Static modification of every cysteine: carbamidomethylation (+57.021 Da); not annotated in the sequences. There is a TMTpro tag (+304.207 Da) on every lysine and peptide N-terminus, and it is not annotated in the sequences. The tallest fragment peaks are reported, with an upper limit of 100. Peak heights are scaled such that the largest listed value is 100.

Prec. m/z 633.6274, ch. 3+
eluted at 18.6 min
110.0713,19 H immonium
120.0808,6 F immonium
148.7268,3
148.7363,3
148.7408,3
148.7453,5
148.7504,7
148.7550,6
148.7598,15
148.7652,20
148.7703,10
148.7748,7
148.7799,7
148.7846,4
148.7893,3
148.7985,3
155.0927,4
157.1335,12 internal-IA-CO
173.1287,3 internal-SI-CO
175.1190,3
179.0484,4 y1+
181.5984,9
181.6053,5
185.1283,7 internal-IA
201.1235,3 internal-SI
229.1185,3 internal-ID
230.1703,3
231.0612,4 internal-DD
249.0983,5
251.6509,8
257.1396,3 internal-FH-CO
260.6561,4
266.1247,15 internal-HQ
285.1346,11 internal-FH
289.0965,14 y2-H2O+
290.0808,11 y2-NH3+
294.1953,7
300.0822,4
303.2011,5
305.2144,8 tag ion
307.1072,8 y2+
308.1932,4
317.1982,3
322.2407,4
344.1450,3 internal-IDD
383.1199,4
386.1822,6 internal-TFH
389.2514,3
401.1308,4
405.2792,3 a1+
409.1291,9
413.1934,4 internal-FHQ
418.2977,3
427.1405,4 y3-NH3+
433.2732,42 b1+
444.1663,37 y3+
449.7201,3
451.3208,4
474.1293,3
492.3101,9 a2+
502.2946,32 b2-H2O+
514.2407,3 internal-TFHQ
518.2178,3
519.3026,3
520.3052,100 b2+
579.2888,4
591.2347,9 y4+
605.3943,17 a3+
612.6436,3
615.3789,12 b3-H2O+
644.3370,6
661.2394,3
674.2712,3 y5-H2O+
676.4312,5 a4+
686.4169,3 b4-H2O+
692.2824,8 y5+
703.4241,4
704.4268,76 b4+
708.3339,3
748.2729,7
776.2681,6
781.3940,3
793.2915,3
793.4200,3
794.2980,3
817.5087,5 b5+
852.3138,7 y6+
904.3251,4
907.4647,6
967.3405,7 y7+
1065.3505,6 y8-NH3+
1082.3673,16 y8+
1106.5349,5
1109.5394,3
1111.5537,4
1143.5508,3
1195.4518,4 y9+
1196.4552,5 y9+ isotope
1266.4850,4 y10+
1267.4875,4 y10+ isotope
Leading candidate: QSIAIDDCTFHQC, probability 99%
Precursor error: -1.0 ppm
From protein: AP-2 complex subunit mu (Ap2m1, P84091)
Species: Mus musculus
Precursor neutral mass: 1897.860 Da
Peptide ends: one end was not made by the enzyme

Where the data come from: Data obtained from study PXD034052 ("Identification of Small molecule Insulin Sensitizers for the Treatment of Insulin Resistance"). The biological source of the sample is Mus musculus. Recorded for this sample: multiplex: pooled TMTpro-16plex channels of mixed experimental conditions. Protease for the digest: trypsin. These are HCD spectra acquired on Orbitrap Eclipse.